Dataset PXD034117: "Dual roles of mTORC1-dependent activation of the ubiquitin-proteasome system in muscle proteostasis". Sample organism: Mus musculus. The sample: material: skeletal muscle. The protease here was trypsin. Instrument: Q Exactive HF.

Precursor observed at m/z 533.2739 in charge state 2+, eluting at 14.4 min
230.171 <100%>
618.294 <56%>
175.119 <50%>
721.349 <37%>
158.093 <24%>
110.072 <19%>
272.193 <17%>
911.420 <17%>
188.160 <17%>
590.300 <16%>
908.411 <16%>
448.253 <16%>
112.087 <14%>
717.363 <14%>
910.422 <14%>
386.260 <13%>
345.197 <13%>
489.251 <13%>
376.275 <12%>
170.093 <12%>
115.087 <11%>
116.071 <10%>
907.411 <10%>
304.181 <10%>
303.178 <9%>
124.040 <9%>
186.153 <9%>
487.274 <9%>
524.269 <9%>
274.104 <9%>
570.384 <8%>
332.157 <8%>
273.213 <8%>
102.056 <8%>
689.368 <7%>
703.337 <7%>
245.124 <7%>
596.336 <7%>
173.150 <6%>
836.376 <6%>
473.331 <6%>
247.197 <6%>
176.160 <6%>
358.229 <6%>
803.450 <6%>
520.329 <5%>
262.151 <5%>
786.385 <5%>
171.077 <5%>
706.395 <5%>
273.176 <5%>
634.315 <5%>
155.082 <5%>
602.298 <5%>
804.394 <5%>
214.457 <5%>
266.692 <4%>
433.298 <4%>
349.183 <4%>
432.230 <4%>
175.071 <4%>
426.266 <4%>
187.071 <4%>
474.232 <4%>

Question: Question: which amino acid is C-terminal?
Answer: Arginine [R].

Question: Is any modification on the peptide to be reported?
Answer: Yes, the peptide is modified: a TMT 6/10/11-plex tag on the N-terminus.

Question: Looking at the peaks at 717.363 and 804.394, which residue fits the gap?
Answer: Peak-to-peak difference 87.031; matches serine (S), residue mass 87.032.

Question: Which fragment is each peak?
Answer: 175.119 is y1 +R; 262.151 is y2 +S; 349.183 is y3 +S; 448.253 is y4 +V; 634.315 is y6 +GE; 721.349 is y7 +S; 345.197 is b1 +(tmt)-D; 432.230 is b2 +S; 489.251 is b3 +G; 618.294 is b4 +E; 717.363 is b5 +V; 804.394 is b6 +S; 158.093 is y1-NH3; 245.124 is y2-NH3; 332.157 is y3-NH3; 703.337 is y7-H2O; 786.385 is b6-H2O; 590.300 is a4; 689.368 is a5; 524.269 is precursor-H2O++; 274.104 is SGE internal; 102.056 is Imm-E; 112.087 is Imm-R-NH3; 230.171 is whole tag

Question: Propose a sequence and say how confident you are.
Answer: (tmt)-DSGEVSSR (prob. 99%)

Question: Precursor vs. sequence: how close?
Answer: The computed m/z is 533.2723; the error is therefore +2.9 ppm.

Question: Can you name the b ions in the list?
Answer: b1, b2, b3, b4, b5 and b6.

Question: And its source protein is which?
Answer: Calcium uptake protein 1, mitochondrial (Micu1, Q8VCX5), residues 78 to 85.

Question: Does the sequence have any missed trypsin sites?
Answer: None.